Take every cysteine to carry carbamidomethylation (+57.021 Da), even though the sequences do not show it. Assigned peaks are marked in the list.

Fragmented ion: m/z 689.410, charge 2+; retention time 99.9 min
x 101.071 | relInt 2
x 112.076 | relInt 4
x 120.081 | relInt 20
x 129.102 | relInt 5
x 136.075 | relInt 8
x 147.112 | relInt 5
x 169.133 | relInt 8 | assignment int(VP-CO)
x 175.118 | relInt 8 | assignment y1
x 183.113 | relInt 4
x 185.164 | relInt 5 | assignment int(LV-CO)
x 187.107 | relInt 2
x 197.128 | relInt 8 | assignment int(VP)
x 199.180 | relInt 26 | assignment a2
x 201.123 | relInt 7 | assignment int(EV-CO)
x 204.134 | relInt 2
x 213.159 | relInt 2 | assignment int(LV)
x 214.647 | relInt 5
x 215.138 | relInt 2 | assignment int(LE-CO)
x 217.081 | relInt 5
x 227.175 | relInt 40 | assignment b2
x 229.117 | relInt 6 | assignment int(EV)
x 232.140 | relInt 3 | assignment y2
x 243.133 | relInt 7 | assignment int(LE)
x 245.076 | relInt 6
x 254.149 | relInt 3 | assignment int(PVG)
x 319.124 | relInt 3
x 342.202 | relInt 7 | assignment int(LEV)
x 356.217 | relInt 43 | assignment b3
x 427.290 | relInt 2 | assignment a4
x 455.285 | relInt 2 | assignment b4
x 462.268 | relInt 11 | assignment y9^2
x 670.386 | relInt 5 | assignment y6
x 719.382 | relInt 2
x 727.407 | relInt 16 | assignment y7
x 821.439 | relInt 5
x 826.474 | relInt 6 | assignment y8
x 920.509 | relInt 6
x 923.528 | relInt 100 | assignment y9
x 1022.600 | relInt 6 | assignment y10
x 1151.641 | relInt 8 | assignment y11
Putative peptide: ILEVPVGPELVGR
Chance of being right: 0.99
Mods: none | Theoretical neutral mass: 1376.8028 Da | Cleavages seen: 8 of 12 | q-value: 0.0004 | Precursor neutral mass: 1376.805 Da

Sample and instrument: Peptides were generated by digestion with trypsin. The data come from Q Exactive HF.